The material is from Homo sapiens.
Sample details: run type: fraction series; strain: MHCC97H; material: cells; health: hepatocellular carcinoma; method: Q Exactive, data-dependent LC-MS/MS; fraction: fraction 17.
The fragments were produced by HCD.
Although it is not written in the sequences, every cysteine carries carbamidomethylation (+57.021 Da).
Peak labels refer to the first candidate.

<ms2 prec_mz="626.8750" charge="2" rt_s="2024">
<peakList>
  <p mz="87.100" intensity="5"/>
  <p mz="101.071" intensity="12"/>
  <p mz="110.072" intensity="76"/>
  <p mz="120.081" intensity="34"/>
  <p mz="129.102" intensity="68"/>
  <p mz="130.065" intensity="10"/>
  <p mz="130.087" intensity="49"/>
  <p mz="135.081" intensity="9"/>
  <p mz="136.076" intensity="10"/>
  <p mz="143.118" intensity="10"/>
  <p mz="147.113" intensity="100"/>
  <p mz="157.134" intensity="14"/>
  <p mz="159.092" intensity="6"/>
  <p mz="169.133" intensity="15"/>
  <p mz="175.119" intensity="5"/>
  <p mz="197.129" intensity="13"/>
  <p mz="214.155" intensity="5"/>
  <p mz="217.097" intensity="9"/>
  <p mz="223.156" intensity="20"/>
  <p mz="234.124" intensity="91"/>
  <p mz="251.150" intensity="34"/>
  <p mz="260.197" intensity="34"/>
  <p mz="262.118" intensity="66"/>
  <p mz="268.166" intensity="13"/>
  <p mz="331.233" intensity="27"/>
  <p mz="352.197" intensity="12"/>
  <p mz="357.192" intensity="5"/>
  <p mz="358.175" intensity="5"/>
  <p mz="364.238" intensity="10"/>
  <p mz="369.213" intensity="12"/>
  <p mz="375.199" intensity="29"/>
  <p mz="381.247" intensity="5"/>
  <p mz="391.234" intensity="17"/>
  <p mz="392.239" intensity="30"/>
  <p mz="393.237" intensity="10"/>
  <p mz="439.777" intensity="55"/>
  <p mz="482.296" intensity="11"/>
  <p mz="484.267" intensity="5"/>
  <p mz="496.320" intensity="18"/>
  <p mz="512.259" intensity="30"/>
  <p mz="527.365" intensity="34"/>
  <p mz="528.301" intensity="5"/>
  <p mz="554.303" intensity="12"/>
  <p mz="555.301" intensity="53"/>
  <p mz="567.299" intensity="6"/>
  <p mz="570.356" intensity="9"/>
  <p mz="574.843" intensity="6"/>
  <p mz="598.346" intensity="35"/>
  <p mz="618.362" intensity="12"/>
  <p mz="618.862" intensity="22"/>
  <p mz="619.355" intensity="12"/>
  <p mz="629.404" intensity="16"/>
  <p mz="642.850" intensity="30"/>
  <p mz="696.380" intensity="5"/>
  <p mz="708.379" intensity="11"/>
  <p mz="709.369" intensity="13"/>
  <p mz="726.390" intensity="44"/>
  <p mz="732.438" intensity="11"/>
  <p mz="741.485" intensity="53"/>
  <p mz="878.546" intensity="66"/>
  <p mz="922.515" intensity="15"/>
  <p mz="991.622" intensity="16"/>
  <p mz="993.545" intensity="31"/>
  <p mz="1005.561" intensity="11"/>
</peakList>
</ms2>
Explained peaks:
- 147.113: y1
- 260.197: y2
- 331.233: y3
- 741.485: y7
- 878.546: y8
- 439.777: y8^2+
- 991.622: y9
- 496.320: y9^2+
- 262.118: b2
- 375.199: b3
- 512.259: b4
- 726.390: b6
- 922.515: b8
- 993.545: b9
- 129.102: y1-H2O
- 130.087: y1-NH3
- 357.192: b3-H2O
- 358.175: b3-NH3
- 708.379: b6-H2O
- 709.369: b6-NH3
- 234.124: a2
- 484.267: a4
- 618.362: p-NH3^2+
- 169.133: int(PV-CO)
- 197.129: int(PV)
- 223.156: int(LH-CO)
- 251.150: int(LH)
- 268.166: int(PVA)
- 352.197: int(HLT)
- 369.213: int(TPVA)
- 381.247: int(PVAI)
- 110.072: immonium H
- 120.081: immonium F
Candidate peptides:
* NFLHLTPVAIK (99%)
Theoretical neutral mass: 1251.7339 Da | Precursor error: +1.2 ppm | Share of listed intensity explained: 71% | Bonds covered: 7 of 10 | From protein: Small ribosomal subunit protein mS35 (MRPS35, P82673) | Residues: 110-120 | Neutral mass: 1251.735 Da | Stretches of unproven order: N1-F2, L5-T6, P7-V8